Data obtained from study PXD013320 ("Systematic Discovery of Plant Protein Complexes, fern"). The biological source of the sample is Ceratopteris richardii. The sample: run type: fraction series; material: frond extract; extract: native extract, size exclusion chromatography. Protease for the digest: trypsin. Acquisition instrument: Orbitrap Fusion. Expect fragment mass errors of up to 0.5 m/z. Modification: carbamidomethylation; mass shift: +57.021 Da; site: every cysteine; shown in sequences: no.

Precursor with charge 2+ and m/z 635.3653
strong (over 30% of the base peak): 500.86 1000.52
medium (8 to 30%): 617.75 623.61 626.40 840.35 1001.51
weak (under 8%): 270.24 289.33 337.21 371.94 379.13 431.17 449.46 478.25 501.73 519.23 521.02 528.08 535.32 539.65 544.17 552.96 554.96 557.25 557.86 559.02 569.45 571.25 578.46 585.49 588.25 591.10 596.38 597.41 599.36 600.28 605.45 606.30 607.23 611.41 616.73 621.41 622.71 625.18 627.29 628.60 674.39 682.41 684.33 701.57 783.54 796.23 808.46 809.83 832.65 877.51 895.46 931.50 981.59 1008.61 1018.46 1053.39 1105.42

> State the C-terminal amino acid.
Lysine (K).

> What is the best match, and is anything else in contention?
VGLPAMLDAIAAK (prob. 99%)

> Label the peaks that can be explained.
y10^2	500.86
y10	1000.52
prec-H2O^2	626.40
y10 M+1	1001.51
y7	701.57
b6	569.45
b7	682.41
y8	832.65
y3	289.33
b10	981.59
b3	270.24

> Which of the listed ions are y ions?
y3, y7, y8 and y10.

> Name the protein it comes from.
PPIase cyclophilin-type domain-containing protein (KP509_25G015100, A0A8T2RQX2), residues 200 to 212.